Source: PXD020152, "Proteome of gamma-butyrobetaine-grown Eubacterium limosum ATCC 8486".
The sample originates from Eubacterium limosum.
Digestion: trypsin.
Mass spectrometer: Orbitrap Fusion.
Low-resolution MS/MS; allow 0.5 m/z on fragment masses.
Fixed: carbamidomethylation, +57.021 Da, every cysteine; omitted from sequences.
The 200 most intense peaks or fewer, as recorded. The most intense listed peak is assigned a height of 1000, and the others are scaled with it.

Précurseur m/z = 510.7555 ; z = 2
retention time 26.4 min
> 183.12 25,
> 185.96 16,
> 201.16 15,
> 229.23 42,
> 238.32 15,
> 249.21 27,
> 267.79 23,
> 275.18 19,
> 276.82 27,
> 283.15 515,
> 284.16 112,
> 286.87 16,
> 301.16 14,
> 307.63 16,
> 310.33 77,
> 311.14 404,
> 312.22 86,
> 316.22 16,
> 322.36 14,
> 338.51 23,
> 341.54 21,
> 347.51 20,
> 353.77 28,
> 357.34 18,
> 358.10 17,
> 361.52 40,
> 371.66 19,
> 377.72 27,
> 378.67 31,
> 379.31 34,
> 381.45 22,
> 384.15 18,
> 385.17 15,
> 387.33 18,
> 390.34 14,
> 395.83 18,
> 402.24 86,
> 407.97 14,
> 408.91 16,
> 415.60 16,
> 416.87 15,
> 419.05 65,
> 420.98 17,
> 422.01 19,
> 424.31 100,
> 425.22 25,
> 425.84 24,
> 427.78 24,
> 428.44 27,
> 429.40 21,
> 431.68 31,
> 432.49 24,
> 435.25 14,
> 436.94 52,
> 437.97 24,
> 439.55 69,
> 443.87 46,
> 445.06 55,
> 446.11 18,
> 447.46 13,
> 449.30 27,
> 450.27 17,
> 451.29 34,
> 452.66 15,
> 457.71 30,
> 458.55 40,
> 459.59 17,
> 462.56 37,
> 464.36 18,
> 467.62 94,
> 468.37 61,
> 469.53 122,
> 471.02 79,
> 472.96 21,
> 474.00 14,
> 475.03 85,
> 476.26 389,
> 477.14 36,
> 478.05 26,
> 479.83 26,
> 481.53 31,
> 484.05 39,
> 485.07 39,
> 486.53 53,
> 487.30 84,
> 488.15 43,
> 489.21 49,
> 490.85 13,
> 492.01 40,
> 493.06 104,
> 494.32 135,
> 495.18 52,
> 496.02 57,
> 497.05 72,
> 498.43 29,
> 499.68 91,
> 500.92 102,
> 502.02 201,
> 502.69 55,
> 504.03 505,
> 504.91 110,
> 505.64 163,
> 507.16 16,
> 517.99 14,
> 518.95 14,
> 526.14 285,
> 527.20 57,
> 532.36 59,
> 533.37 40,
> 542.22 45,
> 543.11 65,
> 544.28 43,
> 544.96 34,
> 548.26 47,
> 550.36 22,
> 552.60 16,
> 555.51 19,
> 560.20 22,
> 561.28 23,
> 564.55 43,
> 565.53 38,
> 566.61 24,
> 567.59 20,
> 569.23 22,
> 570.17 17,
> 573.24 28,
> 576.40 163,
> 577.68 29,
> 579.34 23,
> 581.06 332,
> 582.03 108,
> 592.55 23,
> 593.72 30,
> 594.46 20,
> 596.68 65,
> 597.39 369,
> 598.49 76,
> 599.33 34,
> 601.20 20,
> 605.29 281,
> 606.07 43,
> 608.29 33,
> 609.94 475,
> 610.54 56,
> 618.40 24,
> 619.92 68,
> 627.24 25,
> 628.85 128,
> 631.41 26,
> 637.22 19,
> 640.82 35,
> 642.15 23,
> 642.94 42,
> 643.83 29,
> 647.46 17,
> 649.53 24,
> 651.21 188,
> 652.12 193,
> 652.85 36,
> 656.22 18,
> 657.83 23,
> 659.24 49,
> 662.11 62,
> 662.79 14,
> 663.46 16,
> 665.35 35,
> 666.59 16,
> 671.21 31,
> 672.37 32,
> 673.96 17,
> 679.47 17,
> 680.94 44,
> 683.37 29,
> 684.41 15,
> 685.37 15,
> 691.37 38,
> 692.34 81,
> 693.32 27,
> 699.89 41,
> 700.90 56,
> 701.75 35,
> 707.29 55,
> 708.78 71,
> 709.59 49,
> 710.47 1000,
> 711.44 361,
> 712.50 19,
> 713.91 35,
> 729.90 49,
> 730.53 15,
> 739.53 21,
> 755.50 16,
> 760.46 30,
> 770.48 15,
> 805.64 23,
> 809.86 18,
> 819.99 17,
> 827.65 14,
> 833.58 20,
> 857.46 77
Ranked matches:
1) YFIASEYK (0.99)
Mods: none; Elemental formula: C50H69N9O14; Intensity explained: 22%; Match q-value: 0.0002; Source protein: Uncharacterized protein (B2M23_11185, A0AAC9QUQ9); Residues: 52-59; Organism: Eubacterium limosum; Neutral mass: 1019.496 Da; Residues the ladder does not order: Y1-F2, A4-E6, Y7-K8
Annotation: {"283.15": "a2", "310.33": "y2", "311.14": "b2", "424.31": "b3", "425.22": "b3 M+1", "502.02": "precursor-H2O++", "597.39": "y5", "598.49": "y5 M+1", "710.47": "y6"}